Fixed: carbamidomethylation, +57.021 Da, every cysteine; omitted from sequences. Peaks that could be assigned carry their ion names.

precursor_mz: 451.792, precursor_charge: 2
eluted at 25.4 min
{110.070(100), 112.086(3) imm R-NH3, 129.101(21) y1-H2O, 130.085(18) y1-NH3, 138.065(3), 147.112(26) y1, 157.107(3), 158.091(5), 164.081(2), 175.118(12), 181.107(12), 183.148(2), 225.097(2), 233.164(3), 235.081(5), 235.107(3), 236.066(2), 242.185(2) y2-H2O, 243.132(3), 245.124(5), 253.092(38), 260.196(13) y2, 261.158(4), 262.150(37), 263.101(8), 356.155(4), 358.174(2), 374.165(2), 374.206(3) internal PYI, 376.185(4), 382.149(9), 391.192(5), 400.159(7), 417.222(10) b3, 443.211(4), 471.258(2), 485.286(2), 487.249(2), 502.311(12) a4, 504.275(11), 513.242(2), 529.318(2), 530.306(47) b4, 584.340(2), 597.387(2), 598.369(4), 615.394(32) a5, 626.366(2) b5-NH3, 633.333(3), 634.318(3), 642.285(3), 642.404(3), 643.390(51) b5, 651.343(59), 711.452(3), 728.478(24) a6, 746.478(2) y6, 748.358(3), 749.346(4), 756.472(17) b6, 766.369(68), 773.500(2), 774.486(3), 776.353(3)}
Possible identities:
* RPYIILK (firm, 98%)
Modifications: none
Chemical formula: C44H75N11O9
Calculated mass: 901.5749 Da
Explained intensity: 37%
Bonds covered: 5 of 6
Taxon: Flavobacterium johnsoniae
Precursor neutral mass: 901.569 Da
Residues whose order the peaks leave open: P2-Y3

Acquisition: The sample was prepared from Flavobacterium johnsoniae UW101. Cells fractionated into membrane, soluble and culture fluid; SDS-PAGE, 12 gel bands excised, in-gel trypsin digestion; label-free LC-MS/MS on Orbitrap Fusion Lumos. Sample conditions: strain: UW101; material: soluble fraction; extract: SDS-PAGE gel bands, trypsin digest. Peptides were produced with trypsin as the protease. MS/MS acquired on Orbitrap Fusion Lumos.